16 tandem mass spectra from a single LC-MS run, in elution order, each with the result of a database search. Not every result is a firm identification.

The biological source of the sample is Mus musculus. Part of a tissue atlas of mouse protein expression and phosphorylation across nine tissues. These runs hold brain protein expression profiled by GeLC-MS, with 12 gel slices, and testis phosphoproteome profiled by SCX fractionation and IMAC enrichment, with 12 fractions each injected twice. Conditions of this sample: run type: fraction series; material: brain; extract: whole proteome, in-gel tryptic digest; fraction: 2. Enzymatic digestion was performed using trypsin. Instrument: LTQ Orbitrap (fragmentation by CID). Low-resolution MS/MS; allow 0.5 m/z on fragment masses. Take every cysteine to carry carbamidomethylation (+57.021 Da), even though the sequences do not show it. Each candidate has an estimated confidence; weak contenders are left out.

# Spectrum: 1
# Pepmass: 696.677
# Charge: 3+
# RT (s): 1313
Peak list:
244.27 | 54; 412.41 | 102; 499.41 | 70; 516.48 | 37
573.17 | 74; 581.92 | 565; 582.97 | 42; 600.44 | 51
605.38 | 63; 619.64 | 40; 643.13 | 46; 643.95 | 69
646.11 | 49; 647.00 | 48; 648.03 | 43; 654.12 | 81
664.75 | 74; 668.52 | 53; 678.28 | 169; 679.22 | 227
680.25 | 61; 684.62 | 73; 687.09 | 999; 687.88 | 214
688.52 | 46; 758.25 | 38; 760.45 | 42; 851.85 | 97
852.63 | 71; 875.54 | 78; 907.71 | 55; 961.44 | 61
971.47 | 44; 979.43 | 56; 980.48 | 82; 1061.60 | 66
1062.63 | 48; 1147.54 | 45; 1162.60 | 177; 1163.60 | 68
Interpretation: KKEPQVSTTTHYN[Deamidated]HMGTK (unlikely); KKEPQ[Deamidated]VSTTTHYNHMGTK (unlikely)
Too few site-determining ions to place the modification firmly.
Fragment annotation (best match):
  573.17 y5
  646.11 y11²⁺
  851.85 y15²⁺
  980.48 y17²⁺
  654.12 y17³⁺
  758.25 b13²⁺

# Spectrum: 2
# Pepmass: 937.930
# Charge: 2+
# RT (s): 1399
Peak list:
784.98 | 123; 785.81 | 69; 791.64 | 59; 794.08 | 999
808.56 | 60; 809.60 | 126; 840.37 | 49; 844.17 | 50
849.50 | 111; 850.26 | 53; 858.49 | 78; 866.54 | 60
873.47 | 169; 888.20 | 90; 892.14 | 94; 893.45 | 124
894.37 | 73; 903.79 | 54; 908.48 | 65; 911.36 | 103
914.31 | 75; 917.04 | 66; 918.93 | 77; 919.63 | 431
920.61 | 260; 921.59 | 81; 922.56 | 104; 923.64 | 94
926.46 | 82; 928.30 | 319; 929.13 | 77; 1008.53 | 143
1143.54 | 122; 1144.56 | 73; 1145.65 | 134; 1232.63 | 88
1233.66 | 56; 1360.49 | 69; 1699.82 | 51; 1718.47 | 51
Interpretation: SAEPEQSHSNTSTLTER picked at isotope +1 (confident)
Matched intensity: 43%; Cleavages seen: 6 of 16; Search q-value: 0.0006; Taxon: Mus musculus; Order not fixed by the main ion series: S1-A2, P4-Q6, S9-E16
Fragment annotation:
  1008.53 y9
  1145.65 y10
  1232.63 y11
  794.08 y14²⁺
  858.49 y15²⁺
  866.54 b8
  1699.82 b16
  784.98 y14-H2O²⁺
  849.50 b8-NH3 or y15-H2O²⁺
  928.30 parent-H2O²⁺
  1233.66 y11 M+1

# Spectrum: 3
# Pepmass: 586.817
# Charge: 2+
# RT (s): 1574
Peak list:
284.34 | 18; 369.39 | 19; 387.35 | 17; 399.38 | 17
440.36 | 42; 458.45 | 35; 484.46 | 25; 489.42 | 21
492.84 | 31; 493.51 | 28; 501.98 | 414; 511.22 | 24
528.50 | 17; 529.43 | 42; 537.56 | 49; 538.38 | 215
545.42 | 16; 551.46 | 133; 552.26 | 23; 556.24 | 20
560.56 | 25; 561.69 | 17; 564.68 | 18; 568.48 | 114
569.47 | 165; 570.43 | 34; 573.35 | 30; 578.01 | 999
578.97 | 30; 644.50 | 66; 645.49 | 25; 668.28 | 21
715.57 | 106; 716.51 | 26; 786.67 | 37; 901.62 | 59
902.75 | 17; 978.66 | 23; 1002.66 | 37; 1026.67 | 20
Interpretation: VATN[Deamidated]AAAQNAIK (confident)
Matched intensity: 66%; Cleavages seen: 8 of 11; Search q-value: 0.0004; Taxon: Mus musculus; Order not fixed by the main ion series: Q8-I11
Fragment annotation:
  573.35 y5
  644.50 y6
  715.57 y7
  786.67 y8
  901.62 y9
  1002.66 y10
  501.98 y10²⁺
  537.56 y11²⁺
  387.35 b4
  458.45 b5
  529.43 b6
  1026.67 b11
  440.36 b5-H2O
  578.01 parent-H2O²⁺
  645.49 y6 M+1
  716.51 y7 M+1
  902.75 y9 M+1

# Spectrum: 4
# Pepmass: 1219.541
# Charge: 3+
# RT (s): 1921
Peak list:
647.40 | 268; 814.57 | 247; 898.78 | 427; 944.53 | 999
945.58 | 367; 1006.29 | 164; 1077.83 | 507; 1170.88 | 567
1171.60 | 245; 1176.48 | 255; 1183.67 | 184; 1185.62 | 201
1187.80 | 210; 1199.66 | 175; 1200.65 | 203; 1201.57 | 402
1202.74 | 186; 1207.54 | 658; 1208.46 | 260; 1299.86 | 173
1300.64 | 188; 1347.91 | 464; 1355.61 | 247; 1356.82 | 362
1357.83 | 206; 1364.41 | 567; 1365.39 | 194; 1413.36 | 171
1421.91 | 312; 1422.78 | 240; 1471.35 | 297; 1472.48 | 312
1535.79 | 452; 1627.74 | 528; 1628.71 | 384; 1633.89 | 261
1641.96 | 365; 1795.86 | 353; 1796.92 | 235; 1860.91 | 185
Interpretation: EQEAEKVDEEEGEKTEPAPAEEQEPAEGTDQAR picked at isotope +1 (likely); EQEAEKVDEEEGEKTEPAPAEEQ[Deamidated]EPAEGTDQAR (unlikely)
Either deamidation, or the instrument picked a heavier isotope.
Fragment annotation (best match):
  647.40 y6
  944.53 y9
  1201.57 y11
  1627.74 y15
  1795.86 y17
  898.78 y17²⁺
  1077.83 y20²⁺
  1170.88 y22²⁺
  1299.86 y24²⁺
  1364.41 y25²⁺
  1421.91 y26²⁺
  1471.35 y27²⁺
  1176.48 y32³⁺
  1860.91 b16
  1356.82 b24²⁺
  1641.96 b30²⁺
  1183.67 y11-H2O
  1006.29 b18-H2O²⁺
  814.57 y15²⁺ or b7
  945.58 y9 M+1
  1202.74 y11 M+1
  1628.71 y15 M+1
  1796.92 y17 M+1

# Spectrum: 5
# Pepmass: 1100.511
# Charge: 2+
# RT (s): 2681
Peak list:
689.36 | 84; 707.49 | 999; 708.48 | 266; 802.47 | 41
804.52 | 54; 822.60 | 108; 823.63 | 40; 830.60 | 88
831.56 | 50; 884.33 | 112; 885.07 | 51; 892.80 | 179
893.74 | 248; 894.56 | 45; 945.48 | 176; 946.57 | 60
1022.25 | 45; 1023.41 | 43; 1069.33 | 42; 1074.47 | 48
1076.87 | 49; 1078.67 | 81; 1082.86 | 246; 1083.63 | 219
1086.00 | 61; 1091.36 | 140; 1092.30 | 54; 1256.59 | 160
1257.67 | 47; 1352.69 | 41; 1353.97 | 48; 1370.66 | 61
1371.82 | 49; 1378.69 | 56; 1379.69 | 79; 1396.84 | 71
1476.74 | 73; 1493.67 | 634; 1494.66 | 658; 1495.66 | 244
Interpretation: GVSGDREENSFSLN[Deamidated]SSISSAR (probable)
Matched intensity: 65%; Cleavages seen: 5 of 20; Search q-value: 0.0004; Taxon: Mus musculus; Order not fixed by the main ion series: G1-D5, R6-E8, S10-L13, S15-R21
Fragment annotation:
  707.49 y7
  822.60 y8
  1256.59 y12
  1370.66 y13
  892.80 y16²⁺
  830.60 b8
  1378.69 b13
  1493.67 b14
  689.36 y7-H2O
  804.52 y8-H2O
  1352.69 y13-H2O
  1476.74 b14-NH3
  802.47 a8
  1091.36 parent-H2O²⁺
  708.48 y7 M+1
  823.63 y8 M+1
  831.56 b8 M+1
  1257.67 y12 M+1
  1371.82 y13 M+1
  1494.66 b14 M+1

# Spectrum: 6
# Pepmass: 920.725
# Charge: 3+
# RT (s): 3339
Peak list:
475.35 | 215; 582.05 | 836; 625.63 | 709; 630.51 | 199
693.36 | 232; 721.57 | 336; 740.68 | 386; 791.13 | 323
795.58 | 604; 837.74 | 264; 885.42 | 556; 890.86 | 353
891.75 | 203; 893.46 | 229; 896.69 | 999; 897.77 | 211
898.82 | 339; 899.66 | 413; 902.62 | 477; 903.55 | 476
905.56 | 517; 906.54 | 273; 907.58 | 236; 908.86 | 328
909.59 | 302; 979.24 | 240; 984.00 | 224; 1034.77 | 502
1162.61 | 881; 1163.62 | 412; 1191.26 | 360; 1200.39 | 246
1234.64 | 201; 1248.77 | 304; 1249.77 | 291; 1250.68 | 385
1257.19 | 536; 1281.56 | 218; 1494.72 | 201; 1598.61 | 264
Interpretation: DVM[Oxidation]SDETN[Deamidated]NEETESPSQEFVNITK (possible); DVM[Oxidation]SDETNN[Deamidated]EETESPSQEFVNITK (unlikely); DVM[Oxidation]SDETNNEETESPSQ[Deamidated]EFVNITK (unlikely)
Too few site-determining ions to place the modification firmly.
Taxon: Mus musculus
Fragment annotation (best match):
  475.35 y4
  721.57 y6
  1162.61 y10
  582.05 y10²⁺
  625.63 y11²⁺
  740.68 y13²⁺
  984.00 y17²⁺
  1034.77 y18²⁺
  693.36 b6
  909.59 b8
  1281.56 b11
  1598.61 b14
  1257.19 b22²⁺
  791.13 b14-H2O²⁺
  1200.39 y21²⁺ or b21²⁺
  1163.62 y10 M+1

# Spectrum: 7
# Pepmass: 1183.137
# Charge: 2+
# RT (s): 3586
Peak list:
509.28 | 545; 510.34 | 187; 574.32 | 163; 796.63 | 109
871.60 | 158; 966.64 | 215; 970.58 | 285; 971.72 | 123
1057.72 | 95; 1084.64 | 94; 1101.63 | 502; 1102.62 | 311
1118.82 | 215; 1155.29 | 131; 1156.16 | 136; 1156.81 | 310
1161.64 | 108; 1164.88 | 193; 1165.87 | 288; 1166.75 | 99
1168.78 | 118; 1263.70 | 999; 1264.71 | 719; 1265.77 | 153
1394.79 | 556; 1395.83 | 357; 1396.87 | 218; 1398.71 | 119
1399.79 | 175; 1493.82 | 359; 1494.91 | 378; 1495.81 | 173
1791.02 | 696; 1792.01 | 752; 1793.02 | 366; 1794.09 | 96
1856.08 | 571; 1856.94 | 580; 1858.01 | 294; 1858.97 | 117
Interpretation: KQSTEPSIVMPSIGLSAEPPAPK picked at isotope +1 (probable)
Matched intensity: 75%; Cleavages seen: 8 of 22; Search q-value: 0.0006; Taxon: Mus musculus; Order not fixed by the main ion series: Q2-E5, P6-I8, P11-I13, G14-L15, S16-E18, P19-K23
Fragment annotation:
  509.28 y5
  796.63 y8
  966.64 y10
  1263.70 y13
  1394.79 y14
  1493.82 y15
  1791.02 y18
  1118.82 y22²⁺
  574.32 b5
  871.60 b8
  970.58 b9
  1101.63 b10
  1398.71 b13
  1856.08 b18
  1084.64 b10-NH3
  510.34 y5 M+1
  971.72 b9 M+1
  1102.62 b10 M+1
  1264.71 y13 M+1
  1395.83 y14 M+1
  1494.91 y15 M+1
  1792.01 y18 M+1
  1856.94 b18 M+1

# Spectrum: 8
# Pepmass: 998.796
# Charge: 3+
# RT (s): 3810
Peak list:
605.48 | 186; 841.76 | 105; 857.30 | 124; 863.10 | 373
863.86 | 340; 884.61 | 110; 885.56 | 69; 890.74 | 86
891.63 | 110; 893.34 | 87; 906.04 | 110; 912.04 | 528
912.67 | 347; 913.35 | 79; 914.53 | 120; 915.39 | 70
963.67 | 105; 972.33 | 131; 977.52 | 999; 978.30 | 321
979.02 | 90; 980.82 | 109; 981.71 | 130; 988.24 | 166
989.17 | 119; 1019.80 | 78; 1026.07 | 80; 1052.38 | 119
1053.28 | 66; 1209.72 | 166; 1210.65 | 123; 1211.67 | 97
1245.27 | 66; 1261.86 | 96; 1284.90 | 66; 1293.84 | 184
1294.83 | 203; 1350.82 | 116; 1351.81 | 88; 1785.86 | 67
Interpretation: MEFPEQEKFPSSFAEPLDKGEM[Oxidation]EFK picked at isotope +1 (probable)
Matched intensity: 44%; Cleavages seen: 8 of 24; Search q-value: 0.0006; Taxon: Mus musculus; Order not fixed by the main ion series: M1-E2, E5-E7, P10-E15, P16-D18, K19-K25
Fragment annotation:
  884.61 y7
  1209.72 y10
  605.48 y10²⁺
  914.53 y16²⁺
  988.24 y17²⁺
  1052.38 y18²⁺
  1245.27 y21²⁺
  1293.84 y22²⁺
  863.10 y22³⁺
  912.04 y23³⁺
  891.63 b7
  1019.80 b8
  893.34 b15²⁺
  981.71 y8-H2O
  979.02 y17-H2O²⁺
  1284.90 y22-H2O²⁺
  1350.82 b11 or b23²⁺
  885.56 y7 M+1
  1210.65 y10 M+1

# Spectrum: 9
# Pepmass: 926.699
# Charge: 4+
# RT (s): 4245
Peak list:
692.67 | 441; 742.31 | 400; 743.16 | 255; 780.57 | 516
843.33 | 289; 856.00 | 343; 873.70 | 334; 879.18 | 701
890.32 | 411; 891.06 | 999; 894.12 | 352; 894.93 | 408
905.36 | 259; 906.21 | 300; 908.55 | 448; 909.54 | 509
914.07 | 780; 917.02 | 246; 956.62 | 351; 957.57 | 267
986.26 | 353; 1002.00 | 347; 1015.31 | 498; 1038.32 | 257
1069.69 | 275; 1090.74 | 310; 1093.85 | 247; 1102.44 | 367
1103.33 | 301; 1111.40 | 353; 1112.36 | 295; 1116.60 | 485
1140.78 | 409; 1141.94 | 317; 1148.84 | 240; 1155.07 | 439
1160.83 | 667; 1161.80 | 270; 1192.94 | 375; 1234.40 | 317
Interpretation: KIDAFQHMQHFVQTMQQQAQHAIATEDQQHK picked at isotope +1 (possible)
Fragment annotation:
  956.62 y8
  1069.69 y9
  1111.40 y19²⁺
  1160.83 y20²⁺
  1234.40 y21²⁺
  986.26 b16²⁺
  957.57 y8 M+1

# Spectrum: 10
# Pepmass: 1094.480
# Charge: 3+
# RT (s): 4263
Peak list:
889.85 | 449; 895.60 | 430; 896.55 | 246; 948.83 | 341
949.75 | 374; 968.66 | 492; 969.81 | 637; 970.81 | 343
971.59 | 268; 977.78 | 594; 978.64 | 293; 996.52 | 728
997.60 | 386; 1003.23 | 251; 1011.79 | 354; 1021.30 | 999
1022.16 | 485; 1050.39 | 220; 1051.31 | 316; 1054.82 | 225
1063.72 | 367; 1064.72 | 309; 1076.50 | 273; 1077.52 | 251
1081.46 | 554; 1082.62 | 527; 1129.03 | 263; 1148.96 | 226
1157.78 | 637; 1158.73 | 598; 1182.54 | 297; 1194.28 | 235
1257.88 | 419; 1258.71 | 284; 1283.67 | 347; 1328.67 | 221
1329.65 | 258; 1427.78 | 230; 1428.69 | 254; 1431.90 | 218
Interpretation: VFDAGDYSLLCSGPSEN[Deamidated]GQTWTGGDFVSADK (likely); VFDAGDYSLLCSGPSENGQ[Deamidated]TWTGGDFVSADK (unlikely)
Too few site-determining ions to place the modification firmly.
Fragment annotation (best match):
  895.60 y9
  996.52 y10
  1182.54 y11
  1283.67 y12
  948.83 y18²⁺
  977.78 y19²⁺
  1021.30 y20²⁺
  1157.78 y22²⁺
  1257.88 y24²⁺
  1081.46 b10
  1328.67 b12
  1050.39 b20²⁺
  1194.28 b22²⁺
  1431.90 b27²⁺
  968.66 b9 or y19-H2O²⁺
  896.55 y9 M+1
  997.60 y10 M+1

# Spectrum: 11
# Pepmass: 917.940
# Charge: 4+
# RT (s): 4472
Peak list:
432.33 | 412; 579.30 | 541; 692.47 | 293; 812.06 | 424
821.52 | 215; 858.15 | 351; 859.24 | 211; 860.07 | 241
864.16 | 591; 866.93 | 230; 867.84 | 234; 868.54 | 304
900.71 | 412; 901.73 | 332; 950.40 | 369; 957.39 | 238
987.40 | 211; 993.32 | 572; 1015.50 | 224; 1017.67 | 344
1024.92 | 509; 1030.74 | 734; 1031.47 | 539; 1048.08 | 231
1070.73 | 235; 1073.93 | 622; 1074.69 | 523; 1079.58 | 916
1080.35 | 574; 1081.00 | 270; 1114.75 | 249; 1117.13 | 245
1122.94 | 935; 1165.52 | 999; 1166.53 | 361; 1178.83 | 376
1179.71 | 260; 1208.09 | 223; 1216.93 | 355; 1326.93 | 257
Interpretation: TPHNSSINHIETVLQQLDEAQSQM[Oxidation]EELFQER picked at isotope +1 (unlikely); TPHN[Deamidated]SSINHIETVLQQLDEAQSQM[Oxidation]EELFQER (unlikely); TPHNSSIN[Deamidated]HIETVLQQLDEAQSQM[Oxidation]EELFQER (unlikely); TPHNSSINHIETVLQ[Deamidated]QLDEAQSQM[Oxidation]EELFQER (unlikely)
Either deamidation, or the instrument picked a heavier isotope.
Taxon: Mus musculus
Fragment annotation (best match):
  432.33 y3
  579.30 y4
  692.47 y5
  821.52 y6
  950.40 y7
  1015.50 y25³⁺
  900.71 b16²⁺
  957.39 b17²⁺
  1114.75 b20²⁺
  1178.83 b21²⁺
  858.15 b23³⁺
  1030.74 b27³⁺
  1165.52 b30³⁺

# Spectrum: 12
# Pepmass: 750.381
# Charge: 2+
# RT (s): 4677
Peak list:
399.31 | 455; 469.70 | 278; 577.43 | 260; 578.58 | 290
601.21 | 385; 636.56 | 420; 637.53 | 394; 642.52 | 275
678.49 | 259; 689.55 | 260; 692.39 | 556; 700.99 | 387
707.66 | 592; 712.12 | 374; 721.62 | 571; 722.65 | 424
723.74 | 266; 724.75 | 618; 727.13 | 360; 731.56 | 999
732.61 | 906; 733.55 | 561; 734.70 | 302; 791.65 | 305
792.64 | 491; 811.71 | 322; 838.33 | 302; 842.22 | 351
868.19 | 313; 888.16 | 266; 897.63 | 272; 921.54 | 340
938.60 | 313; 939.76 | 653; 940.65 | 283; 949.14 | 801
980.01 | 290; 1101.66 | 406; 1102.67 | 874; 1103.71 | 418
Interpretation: N[Deamidated]GLIYFVDGTMIR (likely)
Fragment annotation:
  577.43 y5
  692.39 y6
  791.65 y7
  938.60 y8
  469.70 y8²⁺
  1101.66 y9
  399.31 b4

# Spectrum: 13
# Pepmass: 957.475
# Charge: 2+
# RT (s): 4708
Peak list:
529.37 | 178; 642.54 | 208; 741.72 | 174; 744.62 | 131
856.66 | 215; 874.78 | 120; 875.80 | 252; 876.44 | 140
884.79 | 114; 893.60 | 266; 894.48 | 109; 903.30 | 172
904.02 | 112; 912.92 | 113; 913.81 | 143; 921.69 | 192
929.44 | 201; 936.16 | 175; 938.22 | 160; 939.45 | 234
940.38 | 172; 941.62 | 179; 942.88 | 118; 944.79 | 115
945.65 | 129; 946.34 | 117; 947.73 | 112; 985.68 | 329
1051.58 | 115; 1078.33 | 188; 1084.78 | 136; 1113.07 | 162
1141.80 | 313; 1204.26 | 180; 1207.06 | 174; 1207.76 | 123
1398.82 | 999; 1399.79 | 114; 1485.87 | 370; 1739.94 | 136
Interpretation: AGN[Deamidated]GQSPCGVEDVLQLLR (probable); AGNGQ[Deamidated]SPCGVEDVLQLLR (unlikely)
Too few site-determining ions to place the modification firmly.
Matched intensity: 47%; Cleavages seen: 11 of 17; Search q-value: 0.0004; Taxon: Mus musculus; Order not fixed by the main ion series: A1-G2, N3-Q5, P7-C8, Q15-L17
Fragment annotation (best match):
  529.37 y4
  642.54 y5
  741.72 y6
  856.66 y7
  985.68 y8
  1084.78 y9
  1141.80 y10
  1398.82 y12
  1485.87 y13
  893.60 y16²⁺
  929.44 b10
  1739.94 b17
  1399.79 y12 M+1

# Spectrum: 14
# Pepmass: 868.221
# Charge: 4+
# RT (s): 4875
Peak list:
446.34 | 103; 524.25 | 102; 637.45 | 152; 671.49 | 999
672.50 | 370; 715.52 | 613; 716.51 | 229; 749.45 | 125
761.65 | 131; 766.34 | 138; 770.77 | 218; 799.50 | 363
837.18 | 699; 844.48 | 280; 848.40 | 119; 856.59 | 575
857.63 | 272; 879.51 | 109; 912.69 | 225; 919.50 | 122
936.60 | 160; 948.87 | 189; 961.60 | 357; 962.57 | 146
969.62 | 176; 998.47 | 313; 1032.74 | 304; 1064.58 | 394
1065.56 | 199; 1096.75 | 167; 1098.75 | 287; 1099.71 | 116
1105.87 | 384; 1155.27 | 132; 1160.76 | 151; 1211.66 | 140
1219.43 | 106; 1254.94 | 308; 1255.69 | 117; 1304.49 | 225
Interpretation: IKQDSNLIGPEGGVLSSTVVSQVQAVFPEGALTK picked at isotope +1 (probable)
Matched intensity: 54%; Cleavages seen: 14 of 33; Taxon: Mus musculus; Order not fixed by the main ion series: I1-L7, P10-L15, S21-Q22, P28-K34
Fragment annotation:
  715.52 y7
  961.60 y9
  1032.74 y10
  1160.76 y11
  837.18 y16²⁺
  799.50 b7
  912.69 b8
  969.62 b9
  761.65 b15²⁺
  848.40 b17²⁺
  948.87 b19²⁺
  998.47 b20²⁺
  1105.87 b22²⁺
  1155.27 b23²⁺
  1219.43 b24²⁺
  1254.94 b25²⁺
  1304.49 b26²⁺
  844.48 y8-H2O
  1096.75 b22-H2O²⁺
  716.51 y7 M+1
  962.57 y9 M+1

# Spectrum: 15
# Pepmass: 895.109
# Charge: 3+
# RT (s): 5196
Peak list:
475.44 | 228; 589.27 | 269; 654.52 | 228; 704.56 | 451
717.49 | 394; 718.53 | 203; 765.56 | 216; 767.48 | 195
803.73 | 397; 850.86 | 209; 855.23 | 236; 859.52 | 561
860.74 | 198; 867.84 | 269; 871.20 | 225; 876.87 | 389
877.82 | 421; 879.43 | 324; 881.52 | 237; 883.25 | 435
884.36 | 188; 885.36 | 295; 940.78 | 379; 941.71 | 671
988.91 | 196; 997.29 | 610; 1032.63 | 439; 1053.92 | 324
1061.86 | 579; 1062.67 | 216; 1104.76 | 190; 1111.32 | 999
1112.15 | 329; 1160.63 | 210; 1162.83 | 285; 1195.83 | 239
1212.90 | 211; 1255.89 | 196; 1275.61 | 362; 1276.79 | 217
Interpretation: SSTSVVELVM[Oxidation]LLCSQEWQNSIQK picked at isotope +1 (probable)
Matched intensity: 44%; Cleavages seen: 11 of 22; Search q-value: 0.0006; Taxon: Mus musculus; Order not fixed by the main ion series: S1-V5, V9-L11, C13-S14, E16-W17, S20-K23
Fragment annotation:
  475.44 y4
  589.27 y5
  717.49 y6
  1032.63 y8
  1160.63 y9
  704.56 y11²⁺
  940.78 y15²⁺
  997.29 y16²⁺
  1061.86 y17²⁺
  1111.32 y18²⁺
  1162.83 b11
  1275.61 b12
  1104.76 b19²⁺
  881.52 b16-H2O²⁺
  1276.79 b12 M+1

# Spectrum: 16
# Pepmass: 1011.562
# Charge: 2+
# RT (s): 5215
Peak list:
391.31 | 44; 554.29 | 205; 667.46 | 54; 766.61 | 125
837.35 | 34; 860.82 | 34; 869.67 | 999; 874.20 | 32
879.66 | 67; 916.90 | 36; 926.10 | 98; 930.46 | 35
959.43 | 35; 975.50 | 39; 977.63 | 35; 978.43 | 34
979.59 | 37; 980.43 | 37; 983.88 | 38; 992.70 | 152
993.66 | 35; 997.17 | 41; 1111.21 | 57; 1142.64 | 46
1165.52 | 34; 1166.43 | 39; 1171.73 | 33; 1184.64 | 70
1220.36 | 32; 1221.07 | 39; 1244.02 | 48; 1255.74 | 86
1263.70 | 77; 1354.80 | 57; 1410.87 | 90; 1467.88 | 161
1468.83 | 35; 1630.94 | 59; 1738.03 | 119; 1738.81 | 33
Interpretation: GIIPTEFGDVLIVIYPM[Oxidation]K picked at isotope +1 (confident)
Matched intensity: 76%; Cleavages seen: 11 of 17; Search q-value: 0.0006; Taxon: Mus musculus; Order not fixed by the main ion series: G1-I2, P4-E6, G8-D9, P16-K18
Fragment annotation:
  391.31 y3
  554.29 y4
  667.46 y5
  766.61 y6
  879.66 y7
  992.70 y8
  1263.70 y11
  1410.87 y12
  1738.03 y15
  869.67 y15²⁺
  926.10 y16²⁺
  930.46 b9
  1142.64 b11
  1255.74 b12
  1354.80 b13
  1467.88 b14
  1630.94 b15
  993.66 y8 M+1
  1468.83 b14 M+1